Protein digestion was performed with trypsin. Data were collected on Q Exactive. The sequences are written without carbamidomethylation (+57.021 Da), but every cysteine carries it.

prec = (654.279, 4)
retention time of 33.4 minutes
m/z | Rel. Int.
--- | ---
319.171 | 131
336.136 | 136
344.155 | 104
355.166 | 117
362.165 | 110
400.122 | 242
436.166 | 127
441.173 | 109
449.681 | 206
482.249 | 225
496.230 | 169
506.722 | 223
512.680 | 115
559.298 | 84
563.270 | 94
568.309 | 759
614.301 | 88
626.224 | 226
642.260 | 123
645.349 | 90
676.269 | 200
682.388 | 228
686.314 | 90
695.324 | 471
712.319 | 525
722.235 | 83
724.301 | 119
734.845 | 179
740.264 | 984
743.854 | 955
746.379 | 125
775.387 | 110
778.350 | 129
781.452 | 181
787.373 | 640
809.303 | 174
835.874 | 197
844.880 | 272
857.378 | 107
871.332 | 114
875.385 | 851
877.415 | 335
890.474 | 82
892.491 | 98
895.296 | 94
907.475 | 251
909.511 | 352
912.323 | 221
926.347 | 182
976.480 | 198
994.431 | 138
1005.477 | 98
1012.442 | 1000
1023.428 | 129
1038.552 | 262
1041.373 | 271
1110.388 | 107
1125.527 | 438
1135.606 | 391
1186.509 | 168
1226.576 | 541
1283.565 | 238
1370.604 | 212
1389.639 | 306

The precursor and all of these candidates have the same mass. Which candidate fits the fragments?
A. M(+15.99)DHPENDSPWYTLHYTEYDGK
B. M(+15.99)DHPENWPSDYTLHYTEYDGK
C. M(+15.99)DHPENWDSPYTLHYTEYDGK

The peptide is M(+15.99)DHPENWDSPYTLHYTEYDGK (C). Matching the b and y ions to the spectrum gives 12 for A, 14 for B and 18 for C.

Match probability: 0.99
Explained peaks: y6 = 712.319; y7 = 875.385; y8 = 1012.442; y8 2+ = 506.722; y9 = 1125.527; y9 2+ = 563.270; y10 = 1226.576; y11 = 1389.639; y11 2+ = 695.324; y12 2+ = 743.854; y12 3+ = 496.230; y13 2+ = 787.373; y14 2+ = 844.880; b3 = 400.122; b5 = 626.224; b6 = 740.264; b7 = 926.347; b8 = 1041.373; y7-H2O = 857.378; y8-H2O = 994.431; y11-H2O 2+ = 686.314; y12-H2O 2+ = 734.845; y13-H2O 2+ = 778.350; y14-H2O 2+ = 835.874; b6-CH4SO = 676.269; b8-NH3 2+ = 512.680; b9-H2O = 1110.388
Probably mixed in: LM(+15.99)EYGNM(+15.99)LVMEQENVK/3 at m/z 653.97, with b6 = 724.301; b7 = 871.332; y7 = 877.415; y8 = 976.480